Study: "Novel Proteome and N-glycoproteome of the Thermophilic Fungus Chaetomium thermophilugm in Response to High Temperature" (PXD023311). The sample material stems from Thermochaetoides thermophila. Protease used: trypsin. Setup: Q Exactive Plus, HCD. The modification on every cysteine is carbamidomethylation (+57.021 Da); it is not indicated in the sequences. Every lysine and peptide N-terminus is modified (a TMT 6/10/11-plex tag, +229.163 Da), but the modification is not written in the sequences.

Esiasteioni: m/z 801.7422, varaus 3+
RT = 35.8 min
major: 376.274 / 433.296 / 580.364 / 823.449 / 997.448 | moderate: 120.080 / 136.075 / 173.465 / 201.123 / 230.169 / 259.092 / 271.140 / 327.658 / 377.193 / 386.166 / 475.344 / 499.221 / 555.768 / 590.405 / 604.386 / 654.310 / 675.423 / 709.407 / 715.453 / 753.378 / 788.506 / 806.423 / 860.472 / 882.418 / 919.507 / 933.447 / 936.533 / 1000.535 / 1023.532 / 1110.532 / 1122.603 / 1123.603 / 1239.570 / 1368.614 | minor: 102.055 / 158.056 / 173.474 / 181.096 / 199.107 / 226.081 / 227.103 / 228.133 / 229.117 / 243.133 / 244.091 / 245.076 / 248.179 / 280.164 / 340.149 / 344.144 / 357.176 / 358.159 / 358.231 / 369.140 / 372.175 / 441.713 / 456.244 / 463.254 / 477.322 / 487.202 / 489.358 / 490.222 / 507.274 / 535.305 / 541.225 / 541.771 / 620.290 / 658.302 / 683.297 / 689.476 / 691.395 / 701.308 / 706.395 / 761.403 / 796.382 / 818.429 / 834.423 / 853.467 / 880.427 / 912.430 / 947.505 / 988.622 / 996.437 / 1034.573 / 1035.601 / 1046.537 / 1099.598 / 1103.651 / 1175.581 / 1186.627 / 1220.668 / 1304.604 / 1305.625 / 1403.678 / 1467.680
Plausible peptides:
1. YNM(+15.99)VEDIEEVLNEFGK (almost certain)
PTMs: oxidation on M3; Calculated mass: 2402.2081 Da; Share of listed intensity explained: 60%; Cleavages seen: 14 of 15; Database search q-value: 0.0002; From protein: Ornithine aminotransferase (CTHT_0070940, G0SFI4); Protein positions: 204-219; Residues whose order the peaks leave open: Y1-N2
Peak annotations: 376.274: y1, 433.296: y2, 580.364: y3, 709.407: y4, 823.449: y5, 936.533: y6, 1035.601: y7, 761.403: y11++, 507.274: b2, 654.310: b3, 753.378: b4, 882.418: b5, 997.448: b6, 1110.532: b7, 1239.570: b8, 1368.614: b9, 1467.680: b10, 691.395: y4-H2O, 806.423: y5-NH3, 919.507: y6-NH3, 933.447: b6-CH4SO, 1046.537: b7-CH4SO, 1175.581: b8-CH4SO, 1403.678: b10-CH4SO, 201.123: internal VE-CO, 226.081: internal NE-H2O, 228.133: internal LN, 229.117: internal VE, 243.133: internal IE, 244.091: internal NE, 245.076: internal ED, 259.092: internal EE, 340.149: internal EDI-H2O, 344.144: internal VED, 357.176: internal LNE, 358.159: internal EDI, 372.175: internal IEE, 456.244: internal EVLN, 487.202: internal EDIE, 102.055: immonium E, 120.080: immonium F, 136.075: immonium Y, 230.169: intact tag